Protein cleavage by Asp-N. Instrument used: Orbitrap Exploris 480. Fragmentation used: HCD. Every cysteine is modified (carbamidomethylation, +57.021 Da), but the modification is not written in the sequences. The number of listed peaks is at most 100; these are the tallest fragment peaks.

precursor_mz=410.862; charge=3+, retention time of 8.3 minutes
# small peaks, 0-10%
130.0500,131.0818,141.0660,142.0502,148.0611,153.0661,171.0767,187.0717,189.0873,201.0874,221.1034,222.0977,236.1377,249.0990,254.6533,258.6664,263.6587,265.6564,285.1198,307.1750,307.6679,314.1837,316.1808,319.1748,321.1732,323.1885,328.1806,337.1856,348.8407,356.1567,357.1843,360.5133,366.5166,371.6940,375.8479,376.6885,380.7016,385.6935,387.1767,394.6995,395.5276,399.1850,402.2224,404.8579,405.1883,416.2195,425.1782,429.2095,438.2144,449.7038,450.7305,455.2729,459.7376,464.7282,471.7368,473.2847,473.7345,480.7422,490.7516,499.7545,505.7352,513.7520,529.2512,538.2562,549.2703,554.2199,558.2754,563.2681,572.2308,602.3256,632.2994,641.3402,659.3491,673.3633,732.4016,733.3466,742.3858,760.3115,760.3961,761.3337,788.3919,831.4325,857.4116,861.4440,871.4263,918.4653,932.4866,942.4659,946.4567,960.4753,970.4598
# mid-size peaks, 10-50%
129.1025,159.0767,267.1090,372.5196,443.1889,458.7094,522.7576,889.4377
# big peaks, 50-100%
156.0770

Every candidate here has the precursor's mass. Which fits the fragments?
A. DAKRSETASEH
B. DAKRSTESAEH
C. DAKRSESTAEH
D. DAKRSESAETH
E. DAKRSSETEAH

Best fit: B
Count of matched b and y ions: 15 for A, 19 for B, 13 for C, 8 for D and 10 for E.

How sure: high, 99%
Labelled peaks: 156.0770 -> y1; 159.0767 -> a2; 171.0767 -> internal ST-H2O; 187.0717 -> b2; 189.0873 -> internal ST; 201.0874 -> internal AE; 222.0977 -> y4^2; 236.1377 -> b4^2; 267.1090 -> y2-H2O; 285.1198 -> y2; 321.1732 -> b6-H2O^2; 348.8407 -> y9^3; 356.1567 -> y3; 372.5196 -> y10^3; 385.6935 -> b7-H2O^2; 394.6995 -> b7^2; 404.8579 -> parent-H2O^3; 405.1883 -> parent-NH3^3; 425.1782 -> y4-H2O; 429.2095 -> b8-H2O^2; 438.2144 -> b8^2; 443.1889 -> y4; 449.7038 -> y8-H2O^2; 458.7094 -> y8^2; 464.7282 -> b9-H2O^2; 473.2847 -> internal KRST; 473.7345 -> b9^2; 513.7520 -> y9-H2O^2; 522.7576 -> y9^2; 529.2512 -> b10-H2O^2; 538.2562 -> b10^2; 549.2703 -> y10-H2O^2; 554.2199 -> y5-H2O; 558.2754 -> y10^2; 572.2308 -> y5; 641.3402 -> b6-H2O; 659.3491 -> b6; 760.3115 -> y7; 760.3961 -> a7; 788.3919 -> b7; 857.4116 -> b8-H2O; 918.4653 -> a9; 946.4567 -> b9